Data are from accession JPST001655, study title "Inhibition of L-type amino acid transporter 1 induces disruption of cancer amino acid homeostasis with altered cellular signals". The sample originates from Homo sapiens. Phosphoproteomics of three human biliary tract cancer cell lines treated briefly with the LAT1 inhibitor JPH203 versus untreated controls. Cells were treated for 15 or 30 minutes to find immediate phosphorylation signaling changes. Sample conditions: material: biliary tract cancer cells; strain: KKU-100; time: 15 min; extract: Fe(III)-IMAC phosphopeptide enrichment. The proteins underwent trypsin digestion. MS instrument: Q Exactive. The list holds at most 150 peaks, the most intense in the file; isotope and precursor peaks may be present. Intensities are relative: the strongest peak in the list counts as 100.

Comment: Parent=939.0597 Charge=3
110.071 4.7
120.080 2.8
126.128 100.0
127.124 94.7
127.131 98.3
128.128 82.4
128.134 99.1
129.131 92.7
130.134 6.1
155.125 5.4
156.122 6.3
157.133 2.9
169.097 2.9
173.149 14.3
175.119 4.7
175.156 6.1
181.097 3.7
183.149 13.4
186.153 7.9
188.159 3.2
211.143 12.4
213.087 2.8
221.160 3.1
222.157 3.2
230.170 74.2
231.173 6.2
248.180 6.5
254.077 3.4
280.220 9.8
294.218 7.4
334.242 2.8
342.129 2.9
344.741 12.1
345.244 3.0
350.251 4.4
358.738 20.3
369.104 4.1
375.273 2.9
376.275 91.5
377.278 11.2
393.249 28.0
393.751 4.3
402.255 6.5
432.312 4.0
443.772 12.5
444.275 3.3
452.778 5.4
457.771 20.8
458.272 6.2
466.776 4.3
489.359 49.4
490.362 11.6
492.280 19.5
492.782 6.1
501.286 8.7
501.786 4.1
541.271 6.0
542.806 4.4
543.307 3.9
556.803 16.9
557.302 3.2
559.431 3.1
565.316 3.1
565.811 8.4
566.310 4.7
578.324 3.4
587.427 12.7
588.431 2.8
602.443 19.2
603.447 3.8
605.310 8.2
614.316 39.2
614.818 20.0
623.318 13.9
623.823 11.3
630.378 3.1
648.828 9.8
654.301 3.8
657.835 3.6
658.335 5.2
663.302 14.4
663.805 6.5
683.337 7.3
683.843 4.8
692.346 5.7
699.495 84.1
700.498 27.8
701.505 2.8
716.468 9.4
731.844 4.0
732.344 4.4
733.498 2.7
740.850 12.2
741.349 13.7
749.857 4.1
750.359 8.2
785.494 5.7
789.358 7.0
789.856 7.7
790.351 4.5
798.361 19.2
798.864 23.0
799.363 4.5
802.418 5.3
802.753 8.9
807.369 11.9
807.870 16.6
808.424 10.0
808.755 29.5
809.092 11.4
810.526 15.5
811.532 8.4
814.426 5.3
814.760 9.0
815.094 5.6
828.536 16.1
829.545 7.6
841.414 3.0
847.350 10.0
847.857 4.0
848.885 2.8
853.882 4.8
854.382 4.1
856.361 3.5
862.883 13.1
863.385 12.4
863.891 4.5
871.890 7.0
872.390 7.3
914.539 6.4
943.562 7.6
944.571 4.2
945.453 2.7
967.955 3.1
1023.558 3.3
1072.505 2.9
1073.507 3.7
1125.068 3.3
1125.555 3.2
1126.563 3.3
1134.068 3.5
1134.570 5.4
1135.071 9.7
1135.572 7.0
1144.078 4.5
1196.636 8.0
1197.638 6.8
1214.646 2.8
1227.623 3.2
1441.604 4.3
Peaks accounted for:
y1	376.28
y2	489.36
y3	602.44
y4	699.50
y4^2	350.25
y5	828.54
y6	943.56
b1	587.43
b1^2	294.22
b2	716.47
b2^2	358.74
y5-H2O	810.53
b3-H3PO4	785.49
b3-H3PO4^2	393.25
b4-H3PO4	914.54
b4-H3PO4^2	457.77
b5-H3PO4^2	541.27
b7-H3PO4^2	663.30
a1	559.43
int(DEP)	342.13
cleaved tag	230.17
reporter	126.13
reporter	127.12
reporter	127.13
reporter	128.13
reporter	128.13
reporter	129.13
reporter	130.13
cleaved tag M+1	231.17
y1 M+1	377.28
b3-H3PO4^2 M+1	393.75
b4-H3PO4^2 M+1	458.27
y2 M+1	490.36
b1 M+1	588.43
y3 M+1	603.45
b7-H3PO4^2 M+1	663.81
y4 M+1	700.50
y4 M+2	701.51
y5-H2O M+1	811.53
y5 M+1	829.55
y6 M+1	944.57
Proposed peptides:
1. [TMT6plex]-K[TMT6plex]ES[Phospho]ES[Phospho]EDS[Phospho]S[Phospho]DDEPLIK[TMT6plex]: 0.90
Modified residues: a TMT 6/10/11-plex tag on the N-terminus, a TMT 6/10/11-plex tag on K1, phosphorylation on S3, phosphorylation on S5, phosphorylation on S8, phosphorylation on S9 and a TMT 6/10/11-plex tag on K16 | Formula: C97[13C]12H182N21[15N]3O53P4 | Theoretical neutral mass: 2814.1548 Da | Precursor error: +0.9 ppm | Backbone bonds with an ion: 8 of 15 | From protein: Protein DEK (DEK, P35659) | Location: 299-314 | Measured neutral mass: 2814.157 Da